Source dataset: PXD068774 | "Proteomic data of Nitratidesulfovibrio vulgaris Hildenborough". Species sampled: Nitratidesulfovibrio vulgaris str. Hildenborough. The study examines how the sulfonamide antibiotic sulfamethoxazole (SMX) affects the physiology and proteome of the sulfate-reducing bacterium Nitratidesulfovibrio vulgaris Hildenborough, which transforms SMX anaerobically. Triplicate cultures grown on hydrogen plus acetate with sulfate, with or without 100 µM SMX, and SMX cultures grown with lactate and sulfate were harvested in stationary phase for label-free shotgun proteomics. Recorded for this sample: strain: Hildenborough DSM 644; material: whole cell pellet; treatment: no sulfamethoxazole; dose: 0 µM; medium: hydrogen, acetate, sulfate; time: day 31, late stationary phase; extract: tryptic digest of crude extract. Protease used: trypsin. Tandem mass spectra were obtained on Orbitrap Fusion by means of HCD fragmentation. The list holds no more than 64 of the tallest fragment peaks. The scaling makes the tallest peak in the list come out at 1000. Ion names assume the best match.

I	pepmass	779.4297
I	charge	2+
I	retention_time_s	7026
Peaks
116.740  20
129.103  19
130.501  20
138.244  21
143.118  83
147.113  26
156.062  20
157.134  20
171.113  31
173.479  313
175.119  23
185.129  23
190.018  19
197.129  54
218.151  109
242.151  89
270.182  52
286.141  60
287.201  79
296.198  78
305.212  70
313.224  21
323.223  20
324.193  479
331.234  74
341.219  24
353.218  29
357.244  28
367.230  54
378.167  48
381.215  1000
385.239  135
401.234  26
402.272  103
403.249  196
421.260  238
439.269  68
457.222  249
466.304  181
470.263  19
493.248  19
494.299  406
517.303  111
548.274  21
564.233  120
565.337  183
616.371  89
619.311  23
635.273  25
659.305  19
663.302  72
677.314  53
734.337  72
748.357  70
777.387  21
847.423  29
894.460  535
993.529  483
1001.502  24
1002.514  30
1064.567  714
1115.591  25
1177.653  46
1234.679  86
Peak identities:
147.11	y1
218.15	y2
331.23	y3
402.27	y4
517.30	y5
616.37	y6
894.46	y8
993.53	y9
1064.57	y10
1177.65	y11
1234.68	y12
324.19	b3
381.22	b4
494.30	b5
565.34	b6
129.10	y1-H2O
313.22	y3-H2O
197.13	a2
296.20	a3
353.22	a4
466.30	a5
143.12	int(GL-CO)
157.13	int(LA-CO)
171.11	int(GL)
185.13	int(LA)
242.15	int(GLA)
270.18	int(IVG)
286.14	int(AVD)
341.22	int(VGLA)
378.17	int(VDY)
Candidates, best first:
1. (pyro)-QIVGLAVDYVDAIAK | 99%
PTMs: cyclisation to pyroglutamate on the N-terminus
Molecular formula: C72H116N16O22
Monoisotopic mass: 1556.8450 Da
Matched intensity: 70%
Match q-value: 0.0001
From protein: Amino acid ABC transporter, periplasmic amino acid-binding protein (DVU_1238, Q72CP5)
Position in protein: 44-58
Species: Nitratidesulfovibrio vulgaris